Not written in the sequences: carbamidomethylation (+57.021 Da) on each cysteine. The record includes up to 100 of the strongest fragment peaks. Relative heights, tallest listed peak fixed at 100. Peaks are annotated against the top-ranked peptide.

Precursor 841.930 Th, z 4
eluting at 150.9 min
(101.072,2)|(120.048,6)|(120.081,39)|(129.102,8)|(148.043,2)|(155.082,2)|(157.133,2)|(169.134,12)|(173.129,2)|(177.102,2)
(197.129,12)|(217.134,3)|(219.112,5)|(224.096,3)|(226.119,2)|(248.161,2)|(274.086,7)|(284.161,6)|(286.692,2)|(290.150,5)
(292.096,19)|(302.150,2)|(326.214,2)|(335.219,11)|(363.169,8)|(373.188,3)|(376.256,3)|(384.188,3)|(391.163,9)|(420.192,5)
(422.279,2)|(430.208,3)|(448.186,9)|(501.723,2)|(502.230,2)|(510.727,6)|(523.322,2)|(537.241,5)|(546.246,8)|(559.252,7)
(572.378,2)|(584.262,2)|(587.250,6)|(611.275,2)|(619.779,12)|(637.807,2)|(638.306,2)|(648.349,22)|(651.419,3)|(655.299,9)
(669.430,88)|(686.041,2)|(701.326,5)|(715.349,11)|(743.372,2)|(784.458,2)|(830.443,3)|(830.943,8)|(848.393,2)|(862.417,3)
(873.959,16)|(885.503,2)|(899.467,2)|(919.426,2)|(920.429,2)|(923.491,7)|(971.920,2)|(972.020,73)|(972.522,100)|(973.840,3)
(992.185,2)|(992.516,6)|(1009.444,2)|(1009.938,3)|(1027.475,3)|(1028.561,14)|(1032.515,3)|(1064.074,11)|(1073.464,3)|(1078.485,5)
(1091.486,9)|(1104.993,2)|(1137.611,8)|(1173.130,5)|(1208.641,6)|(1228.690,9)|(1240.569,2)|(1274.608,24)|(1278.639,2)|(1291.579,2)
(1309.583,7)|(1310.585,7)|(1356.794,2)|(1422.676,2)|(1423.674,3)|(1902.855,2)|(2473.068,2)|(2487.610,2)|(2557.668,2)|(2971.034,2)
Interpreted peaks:
y2 +TK: 248.16
y3 +K: 376.26
y5 +PV: 572.38
y5++: 286.69
y6 +P: 669.43
y6++: 335.22
y7 +D: 784.46
y8 +T: 885.50
y11 +PVF: 1228.69
y12 +K: 1356.79
y15++ +GMD: 830.44
y16++ +S: 873.96
y17++ +V: 923.49
y18++ +P: 972.02
y18+++: 648.35
y19++ +L: 1028.56
y19+++: 686.04
y20++ +A: 1064.07
y21++ +F: 1137.61
y22++ +A: 1173.13
y23++ +A: 1208.64
y28+++: 992.19
b3 +GSM[+15.9949]: 292.10
b4 +V: 391.16
b5 +G: 448.19
b11: 1091.49
b13 +FA: 1309.58
b14 +L: 1422.68
y1-H2O: 129.10
y6-H2O: 651.42
y6-H2O++: 326.21
b3-H2O: 274.09
b5-CH4SO: 384.19
b11-H2O: 1073.46
b13-H2O: 1291.58
a4: 363.17
a5: 420.19
GP internal: 155.08
PV-CO internal: 169.13
PV internal: 197.13
AF internal: 219.11
PVS internal: 284.16
AAF internal: 290.15
GPF internal: 302.15
PFQ internal: 373.19
PPVK internal: 422.28
GPFQ internal: 430.21
PFQE internal: 502.23
PPVKT internal: 523.32
PVSGMD internal: 587.25
Imm-Q: 101.07
Imm-F: 120.08
y18++ M+1: 972.52
y28+++ M+1: 992.52
b13 M+1: 1310.59
b14 M+1: 1423.67
Suggested sequence: GSM[+15.9949]VGPFQEAAFALPVSGMDKPVFTDPPVKTK [99%]
Modifications: oxidation on M3
Formula: C153H238N36O45S2
Theoretical neutral mass: 3363.6883 Da
Taxon: Homo sapiens
Stretches of unproven order: G1-M3, P6-E9, G18-D20, P22-F24, P28-V29, T31-K32

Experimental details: The sample material stems from Homo sapiens. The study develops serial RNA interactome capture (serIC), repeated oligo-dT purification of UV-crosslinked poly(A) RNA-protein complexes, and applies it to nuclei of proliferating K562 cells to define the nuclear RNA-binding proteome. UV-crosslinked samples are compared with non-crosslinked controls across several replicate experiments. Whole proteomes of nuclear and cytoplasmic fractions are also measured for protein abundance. Experimental condition: strain: K562; material: cytoplasmic fraction; extract: total protein; method: nanoLC-MS/MS Q Exactive Plus, data-dependent. The protease here was trypsin. Dissociation method: HCD.